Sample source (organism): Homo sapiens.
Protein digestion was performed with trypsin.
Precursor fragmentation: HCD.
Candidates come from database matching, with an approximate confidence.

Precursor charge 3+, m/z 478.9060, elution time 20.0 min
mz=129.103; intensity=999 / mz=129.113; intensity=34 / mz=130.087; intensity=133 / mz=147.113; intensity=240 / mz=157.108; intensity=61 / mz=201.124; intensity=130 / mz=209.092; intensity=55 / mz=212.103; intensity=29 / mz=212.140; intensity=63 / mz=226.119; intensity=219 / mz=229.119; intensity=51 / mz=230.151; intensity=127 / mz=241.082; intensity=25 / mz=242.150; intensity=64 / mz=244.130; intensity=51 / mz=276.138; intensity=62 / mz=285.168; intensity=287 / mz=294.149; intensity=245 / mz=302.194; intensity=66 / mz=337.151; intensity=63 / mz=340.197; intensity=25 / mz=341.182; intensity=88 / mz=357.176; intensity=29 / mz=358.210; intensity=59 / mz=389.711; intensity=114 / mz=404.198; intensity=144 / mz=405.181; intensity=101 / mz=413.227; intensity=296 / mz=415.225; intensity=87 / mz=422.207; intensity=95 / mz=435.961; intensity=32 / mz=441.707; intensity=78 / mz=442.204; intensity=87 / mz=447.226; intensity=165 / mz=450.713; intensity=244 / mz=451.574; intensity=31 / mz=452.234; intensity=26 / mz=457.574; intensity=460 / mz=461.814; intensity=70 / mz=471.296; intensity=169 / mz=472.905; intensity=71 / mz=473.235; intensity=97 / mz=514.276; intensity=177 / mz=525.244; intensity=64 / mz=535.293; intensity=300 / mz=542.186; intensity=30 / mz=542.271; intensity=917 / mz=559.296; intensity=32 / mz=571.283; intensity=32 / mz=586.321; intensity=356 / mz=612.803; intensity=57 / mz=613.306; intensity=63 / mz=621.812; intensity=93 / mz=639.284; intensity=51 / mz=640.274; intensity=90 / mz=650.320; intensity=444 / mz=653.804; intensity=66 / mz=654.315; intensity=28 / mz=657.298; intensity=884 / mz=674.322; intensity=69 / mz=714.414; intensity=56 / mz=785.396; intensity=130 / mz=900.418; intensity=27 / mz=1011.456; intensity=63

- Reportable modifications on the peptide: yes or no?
  Yes. Mods: oxidation on M10.

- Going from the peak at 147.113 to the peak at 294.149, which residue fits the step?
  The spacing comes out at 147.036. That corresponds to methionine (M) with oxidation, residue mass 147.035.

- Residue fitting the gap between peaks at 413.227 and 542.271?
  The gap comes to 129.044. The residue that fits is glutamate (E), residue mass 129.043.

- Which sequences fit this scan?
  RQQEDKDIQM[+15.9949]K
Match probability: 0.99
Other possibilities: none close

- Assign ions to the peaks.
  y1-H2O at 129.103, b4 at 542.271, b5 at 657.298, p-CH4SO+++ at 457.574, y5 at 650.320, y5-CH4SO at 586.321, y4 at 535.293, b3 at 413.227, b2 at 285.168, y2 at 294.149, b7++ at 450.713, y1 at 147.113, a4 at 514.276, y4-CH4SO at 471.296, y7++ at 447.226, y3-H2O at 404.198, y1-NH3 at 130.087, internal-DI-CO at 201.124, b6 at 785.396, y2-CH4SO at 230.151, y6++ at 389.711, y3-NH3 at 405.181, p-NH3+++ at 473.235, y3 at 422.207, b5-NH3 at 640.274, b7-NH3++ at 442.204, y7-CH4SO++ at 415.225, b7-H2O++ at 441.707, p-H2O+++ at 472.905, b4-NH3 at 525.244, internal-IQ at 242.150, y2-H2O at 276.138, y3-CH4SO at 358.210, y6-CH4SO at 714.414, internal-DI at 229.119, internal-DK at 244.130, b5-H2O at 639.284, a1 at 129.113, b9++ at 571.283, internal-DIQ at 357.176, b7 at 900.418

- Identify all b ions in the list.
  b2, b3, b4, b5, b6, b7 and b9.

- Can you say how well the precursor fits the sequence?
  +2.0 ppm, based on a calculated m/z of 478.9050.

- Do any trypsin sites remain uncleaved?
  The sequence shows 2: after R1 and K6.

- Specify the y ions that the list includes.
  y1, y2, y3, y4, y5, y6 and y7.